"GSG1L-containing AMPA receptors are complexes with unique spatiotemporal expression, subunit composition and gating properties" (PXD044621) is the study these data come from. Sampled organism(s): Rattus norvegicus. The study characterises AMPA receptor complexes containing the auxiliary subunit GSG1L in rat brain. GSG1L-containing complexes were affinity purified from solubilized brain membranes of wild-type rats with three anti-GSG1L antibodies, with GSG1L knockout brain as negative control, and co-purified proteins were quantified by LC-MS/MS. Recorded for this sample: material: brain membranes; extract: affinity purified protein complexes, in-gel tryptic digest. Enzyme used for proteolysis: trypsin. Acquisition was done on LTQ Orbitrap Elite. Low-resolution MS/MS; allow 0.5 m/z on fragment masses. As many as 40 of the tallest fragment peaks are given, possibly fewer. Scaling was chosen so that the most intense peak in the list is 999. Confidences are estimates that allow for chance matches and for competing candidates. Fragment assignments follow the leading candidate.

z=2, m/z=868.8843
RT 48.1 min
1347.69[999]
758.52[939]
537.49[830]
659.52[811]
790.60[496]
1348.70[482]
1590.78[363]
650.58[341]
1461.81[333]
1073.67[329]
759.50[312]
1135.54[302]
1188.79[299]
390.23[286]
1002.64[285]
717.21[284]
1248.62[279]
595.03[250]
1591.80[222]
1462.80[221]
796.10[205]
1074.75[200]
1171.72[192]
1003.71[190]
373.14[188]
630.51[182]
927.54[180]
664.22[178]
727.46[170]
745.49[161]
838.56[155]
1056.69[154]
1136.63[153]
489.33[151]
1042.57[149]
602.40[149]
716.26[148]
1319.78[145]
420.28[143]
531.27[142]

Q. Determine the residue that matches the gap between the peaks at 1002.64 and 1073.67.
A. Gap: 71.03 | Match: alanine (A) | Residue mass: 71.04

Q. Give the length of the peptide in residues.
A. Length: 14 residues.

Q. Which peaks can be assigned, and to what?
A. {"y3 +NEK": 390.23, "y4 +V": 489.33, "y5 +L": 602.40, "y6 +R": 758.52, "y8 +ED": 1002.64, "y9 +A": 1073.67, "y9^2+": 537.49, "y10 +D": 1188.79, "y10^2+": 595.03, "y11^2+ +E": 659.52, "y13^2+ +FD": 790.60, "b3 +(fo)-EFD": 420.28, "b5 +ED": 664.22, "b9": 1135.54, "b10 +L": 1248.62, "b11 +V": 1347.69, "b12 +N": 1461.81, "b13 +E": 1590.78, "b13^2+": 796.10, "y9-17": 1056.69, "y10-17": 1171.72, "y11-18^2+": 650.58, "b4-18": 531.27, "y12^2+ or b6-18": 717.21, "y6 iso1": 759.50, "y8 iso1": 1003.71, "y9 iso1": 1074.75, "b9 iso1": 1136.63, "b11 iso1": 1348.70, "b12 iso1": 1462.80, "b13 iso1": 1591.80}

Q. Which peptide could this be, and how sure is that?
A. (fo)-EFDEDAEDRLVNEK
ID confidence: 0.90

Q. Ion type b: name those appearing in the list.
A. b3, b5, b9, b10, b11, b12 and b13.

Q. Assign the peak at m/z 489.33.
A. The peak at m/z 489.33 comes from y4, that is, the last 4 residues (VNEK), charge 1+.

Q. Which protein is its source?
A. Septin-9 (Sept9, B2GVB4), residues 442 to 455; the same sequence is also encoded elsewhere (other genes: 1).